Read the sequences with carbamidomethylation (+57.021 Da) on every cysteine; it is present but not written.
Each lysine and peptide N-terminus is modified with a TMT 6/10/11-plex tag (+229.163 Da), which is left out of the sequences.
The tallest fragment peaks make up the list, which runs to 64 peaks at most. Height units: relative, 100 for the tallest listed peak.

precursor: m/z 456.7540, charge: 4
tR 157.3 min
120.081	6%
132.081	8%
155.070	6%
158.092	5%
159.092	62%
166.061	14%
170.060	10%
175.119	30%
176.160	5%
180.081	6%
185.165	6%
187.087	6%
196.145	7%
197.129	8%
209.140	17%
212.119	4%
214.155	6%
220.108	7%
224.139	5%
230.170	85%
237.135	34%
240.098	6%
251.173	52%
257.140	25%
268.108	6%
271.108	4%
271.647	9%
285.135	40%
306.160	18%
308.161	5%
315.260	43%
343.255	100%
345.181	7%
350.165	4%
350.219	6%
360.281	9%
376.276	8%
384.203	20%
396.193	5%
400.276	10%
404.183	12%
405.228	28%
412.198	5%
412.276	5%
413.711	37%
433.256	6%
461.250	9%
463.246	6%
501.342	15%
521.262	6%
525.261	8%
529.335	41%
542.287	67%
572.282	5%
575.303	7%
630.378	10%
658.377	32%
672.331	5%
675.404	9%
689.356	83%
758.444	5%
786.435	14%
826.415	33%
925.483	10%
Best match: LWEQLVHFHVMR
ID confidence: 99%
Modified residues: only the fixed ones | Mass error: +0.1 ppm | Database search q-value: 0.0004 | Source protein: Proteasome assembly chaperone 4 (PSMG4, Q5JS54) | Position in protein: 21-32 | Order taken from the database: none
Ions assigned:
120.081	6% imm. F
132.081	8% ?
155.070	6% ?
158.092	5% y1-NH3+
159.092	62% imm. W
166.061	14% ?
170.060	10% ?
175.119	30% y1+
176.160	5% ?
180.081	6% ?
185.165	6% ?
187.087	6% ?
196.145	7% ?
197.129	8% ?
209.140	17% internal VH-CO
212.119	4% ?
214.155	6% ?
220.108	7% ?
224.139	5% ?
230.170	85% whole tag
237.135	34% internal VH
240.098	6% ?
251.173	52% ?
257.140	25% internal HF-CO
268.108	6% ?
271.108	4% ?
271.647	9% y4++
285.135	40% internal HF
306.160	18% y2+
308.161	5% ?
315.260	43% a1+
343.255	100% b1+
345.181	7% y5++
350.165	4% ?
350.219	6% internal LVH
360.281	9% ?
376.276	8% ?
384.203	20% internal VHF
396.193	5% ?
400.276	10% ?
404.183	12% ?
405.228	28% y3+
412.198	5% ?
412.276	5% ?
413.711	37% y6++
433.256	6% ?
461.250	9% ?
463.246	6% y7++
501.342	15% a2+
521.262	6% internal VHFH
525.261	8% y4-NH3+
529.335	41% b2+
542.287	67% y4+
572.282	5% ?
575.303	7% y9-NH3++
630.378	10% a3+
658.377	32% b3+
672.331	5% y5-NH3+
675.404	9% ?
689.356	83% y5+
758.444	5% a4+
786.435	14% b4+
826.415	33% y6+
925.483	10% y7+

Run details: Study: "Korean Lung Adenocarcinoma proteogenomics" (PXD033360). Species of origin: Homo sapiens. Sample details: material: lung tissue; clinical group: never-smoker lung adenocarcinoma without EGFR or ALK alteration; extract: tryptic peptides, high-pH reversed-phase fraction, global proteome; fraction: 2. The enzyme used for digestion was trypsin. Instrument = Q Exactive; fragmentation = HCD.